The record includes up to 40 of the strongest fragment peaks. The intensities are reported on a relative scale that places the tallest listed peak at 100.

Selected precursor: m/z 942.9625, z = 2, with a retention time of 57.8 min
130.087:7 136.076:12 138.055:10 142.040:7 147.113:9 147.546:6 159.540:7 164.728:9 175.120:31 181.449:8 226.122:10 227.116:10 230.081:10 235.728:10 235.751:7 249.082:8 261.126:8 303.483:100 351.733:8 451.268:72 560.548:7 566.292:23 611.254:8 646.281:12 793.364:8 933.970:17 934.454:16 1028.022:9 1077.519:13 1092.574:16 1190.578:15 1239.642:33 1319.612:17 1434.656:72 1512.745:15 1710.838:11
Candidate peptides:
  SREGSEFGNLIEDYIR [90%]
PTMs: none; Calculated mass: 1883.9014 Da; Explained intensity: 51%; Neutral mass: 1883.910 Da
Matched peaks:
175.120	y1
451.268	y3
566.292	y4
1092.574	y9
1239.642	y10
1512.745	y13
646.281	b6
1190.578	b11
1434.656	b13
227.116	b2-NH3
934.454	p-NH3++
136.076	Imm-Y

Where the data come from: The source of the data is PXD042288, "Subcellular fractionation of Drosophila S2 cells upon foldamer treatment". The specimen is from Drosophila melanogaster. Cells were separated with a subcellular protein fractionation kit with an adapted MNase step, then digested by iST with SP3. Peptides were run on nanoLC C18 with a 50-min gradient and DDA on a Q Exactive HF or Orbitrap Exploris 480. Experimental condition: material: cultured cells; medium: Schneider's Drosophila medium; time: 48 h. Proteins were proteolysed with trypsin. Instrument: Q Exactive HF; fragmentation: HCD.